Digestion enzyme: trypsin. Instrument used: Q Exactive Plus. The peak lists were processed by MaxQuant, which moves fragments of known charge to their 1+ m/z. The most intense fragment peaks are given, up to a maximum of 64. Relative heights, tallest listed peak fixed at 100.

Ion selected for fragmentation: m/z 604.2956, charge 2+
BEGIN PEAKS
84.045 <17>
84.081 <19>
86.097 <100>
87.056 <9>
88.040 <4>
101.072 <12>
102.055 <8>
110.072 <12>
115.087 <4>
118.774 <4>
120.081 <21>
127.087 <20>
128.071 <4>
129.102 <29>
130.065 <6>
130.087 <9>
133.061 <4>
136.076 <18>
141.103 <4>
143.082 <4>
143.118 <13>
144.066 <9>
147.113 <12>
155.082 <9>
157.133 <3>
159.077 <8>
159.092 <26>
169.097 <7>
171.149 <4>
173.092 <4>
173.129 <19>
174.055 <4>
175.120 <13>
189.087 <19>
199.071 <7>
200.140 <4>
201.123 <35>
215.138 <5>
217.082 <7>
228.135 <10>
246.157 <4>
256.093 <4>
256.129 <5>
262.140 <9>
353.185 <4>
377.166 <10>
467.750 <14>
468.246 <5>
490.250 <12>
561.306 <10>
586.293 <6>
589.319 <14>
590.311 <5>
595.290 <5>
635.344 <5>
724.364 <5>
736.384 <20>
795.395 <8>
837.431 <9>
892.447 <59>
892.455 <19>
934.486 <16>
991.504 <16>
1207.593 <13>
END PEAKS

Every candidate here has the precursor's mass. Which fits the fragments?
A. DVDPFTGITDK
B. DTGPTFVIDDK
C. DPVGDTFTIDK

DTGPTFVIDDK (B).

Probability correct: 0.99
Labelled peaks:
mz,ion
84.081,imm K-NH3
86.097,imm L/I
88.040,a1
120.081,imm F
129.102,y1-H2O
130.087,y1-NH3
147.113,y1
189.087,a2
199.071,b2-H2O
217.082,b2
256.093,b3-H2O
256.129,int TGP
262.140,y2
377.166,y3
467.750,y8²⁺
490.250,y4
589.319,y5
595.290,precursor-H2O²⁺
736.384,y6
837.431,y7
934.486,y8
991.504,y9